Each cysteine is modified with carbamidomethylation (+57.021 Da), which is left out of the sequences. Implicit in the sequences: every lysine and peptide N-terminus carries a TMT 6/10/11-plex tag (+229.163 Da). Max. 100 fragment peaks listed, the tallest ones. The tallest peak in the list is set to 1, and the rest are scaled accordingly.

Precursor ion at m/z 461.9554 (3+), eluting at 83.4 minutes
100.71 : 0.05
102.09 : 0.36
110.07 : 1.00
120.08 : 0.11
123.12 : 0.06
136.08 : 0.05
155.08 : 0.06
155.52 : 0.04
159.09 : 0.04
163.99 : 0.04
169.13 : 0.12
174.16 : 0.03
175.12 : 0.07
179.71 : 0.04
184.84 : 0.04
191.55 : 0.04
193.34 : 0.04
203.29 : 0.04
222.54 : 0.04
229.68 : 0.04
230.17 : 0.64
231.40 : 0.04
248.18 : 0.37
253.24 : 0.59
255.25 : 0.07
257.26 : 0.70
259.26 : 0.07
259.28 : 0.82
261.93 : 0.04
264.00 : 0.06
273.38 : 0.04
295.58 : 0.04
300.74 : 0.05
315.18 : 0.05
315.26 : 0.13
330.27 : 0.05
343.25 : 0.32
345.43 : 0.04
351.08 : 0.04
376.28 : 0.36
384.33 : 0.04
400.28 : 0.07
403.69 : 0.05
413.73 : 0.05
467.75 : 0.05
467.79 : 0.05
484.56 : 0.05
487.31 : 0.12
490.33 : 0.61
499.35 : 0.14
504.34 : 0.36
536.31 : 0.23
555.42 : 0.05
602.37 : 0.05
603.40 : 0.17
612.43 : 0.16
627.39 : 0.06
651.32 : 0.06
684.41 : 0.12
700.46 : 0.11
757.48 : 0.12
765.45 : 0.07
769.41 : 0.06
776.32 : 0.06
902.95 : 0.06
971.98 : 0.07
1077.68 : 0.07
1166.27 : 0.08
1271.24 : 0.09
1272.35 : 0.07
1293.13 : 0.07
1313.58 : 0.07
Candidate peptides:
* IFHGPVQK [99%]
PTMs: only the fixed ones
Molecular formula: C60[13C]8H108N14[15N]2O14
Calculated monoisotopic mass: 1382.8440 Da
Bonds covered: 7 of 7
Protein match: Blast:Caspase-8 (MGAL_10B094505, A0A8B6F139)
Residues: 169-176
Species: Mytilus galloprovincialis
Observed mass: 1382.844 Da
Order not fixed by the main ion series: none
Interpreted peaks:
ion	m/z
y1 +K	376.28
y2 +Q	504.34
y3 +V	603.40
y4 +P	700.46
y5 +G	757.48
b1 +I	343.25
b2 +F	490.33
b3 +H	627.39
b4 +G	684.41
y2-NH3	487.31
a1	315.26
immonium H	110.07
immonium F	120.08
tag ion	230.17

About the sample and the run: The sample originates from Mytilus galloprovincialis. Experimental condition: run type: fraction series; material: gills; mixed conditions: control, solvent control (acetone) and TDCPP 10 µg/L at 7 and 28 days; extract: high pH reversed-phase peptide fraction; fraction: fraction 8. The digesting enzyme was trypsin. Acquired on LTQ Orbitrap Elite.